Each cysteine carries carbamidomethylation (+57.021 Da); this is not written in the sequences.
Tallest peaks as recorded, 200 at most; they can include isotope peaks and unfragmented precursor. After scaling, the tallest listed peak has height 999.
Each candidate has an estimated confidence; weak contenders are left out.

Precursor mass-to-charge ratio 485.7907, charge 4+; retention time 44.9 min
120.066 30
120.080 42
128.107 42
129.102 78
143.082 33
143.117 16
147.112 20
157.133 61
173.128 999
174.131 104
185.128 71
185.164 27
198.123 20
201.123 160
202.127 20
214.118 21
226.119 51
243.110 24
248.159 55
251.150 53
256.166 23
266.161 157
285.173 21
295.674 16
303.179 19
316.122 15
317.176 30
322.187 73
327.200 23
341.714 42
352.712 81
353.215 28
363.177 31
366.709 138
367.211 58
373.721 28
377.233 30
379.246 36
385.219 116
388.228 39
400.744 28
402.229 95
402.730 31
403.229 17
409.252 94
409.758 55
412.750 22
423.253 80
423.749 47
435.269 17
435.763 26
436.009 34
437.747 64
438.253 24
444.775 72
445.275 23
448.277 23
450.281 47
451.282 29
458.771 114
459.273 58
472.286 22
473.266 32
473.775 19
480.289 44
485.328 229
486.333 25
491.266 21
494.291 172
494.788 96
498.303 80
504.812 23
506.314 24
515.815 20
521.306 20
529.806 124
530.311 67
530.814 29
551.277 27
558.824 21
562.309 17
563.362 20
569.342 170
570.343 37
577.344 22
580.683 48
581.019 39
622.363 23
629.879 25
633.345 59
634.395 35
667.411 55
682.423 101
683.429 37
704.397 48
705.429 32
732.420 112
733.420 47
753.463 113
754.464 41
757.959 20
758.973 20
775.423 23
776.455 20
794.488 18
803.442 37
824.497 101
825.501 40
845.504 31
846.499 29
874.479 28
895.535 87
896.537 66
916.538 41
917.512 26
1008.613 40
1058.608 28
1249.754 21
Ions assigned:
y1 +T 120.07
y2 +K 248.16
y3 +H 385.22
y4 +L 498.30
y5 +A 569.34
y5^2 285.17
y6 +I 682.42
y6^2 341.71
y7 +A 753.46
y7^2 377.23
y8 +A 824.50
y8^2 412.75
y9 +A 895.54
y9^2 448.28
y10 +I 1008.61
y10^2 504.81
y13 +AAV 1249.75
y15^2 +HK 757.96
y17^3 +PQ 580.68
y17^4 435.76
b2 +SL 201.12
b11^2 558.82
y3-18 367.21
y4-18 480.29
a2 173.13
int. AA 143.08
int. IA-28 157.13
int. IA 185.13
int. PQ-28 198.12
int. AAA 214.12
int. PQ 226.12
int. LH 251.15
int. IAA 256.17
int. HK 266.16
int. ALH 322.19
int. IAAA 327.20
int. PQH 363.18
int. LHK 379.25
int. IALH 435.27
int. ALHK 450.28
int. PQHKA 562.31
int. PQHKAA 633.35
a2+i 174.13
b2+i 202.13
y17^4+i 436.01
int. ALHK+i 451.28
y5+i 570.34
y17^3+i 581.02
y6+i 683.43
y7+i 754.46
y8+i 825.50
y9+i 896.54
First choice: SLPQHKAAVIAAAIALHKT (prob. 99%)
Modifications: none
Explained intensity: 54%
Backbone bonds with an ion: 13 of 18
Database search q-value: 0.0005
Source protein: Biotin carboxylase (lpg2664, Q5ZS55)
Position in protein: 453-471
Organism: Legionella pneumophila
Observed mass: 1939.134 Da
Stretches of unproven order: S1-L2, P3-Q4, H5-K6, A7-V9

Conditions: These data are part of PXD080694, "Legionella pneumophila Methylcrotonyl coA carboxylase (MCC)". The study's record names Legionella pneumophila subsp. pneumophila and Legionella pneumophila subsp. pneumophila str. Philadelphia 1. Endogenous methylcrotonyl-CoA carboxylase from Legionella pneumophila was purified by affinity chromatography and resolved by SDS-PAGE. Excised gel bands were analysed by mass spectrometry to confirm the protein components identified in the cryo-EM structure. Experimental condition: strain: Philadelphia 1 (ATCC 33152); extract: StrepXT affinity purification, SDS-PAGE gel band. Protease used: trypsin. The mass spectrometer used for acquisition was Orbitrap Exploris 240.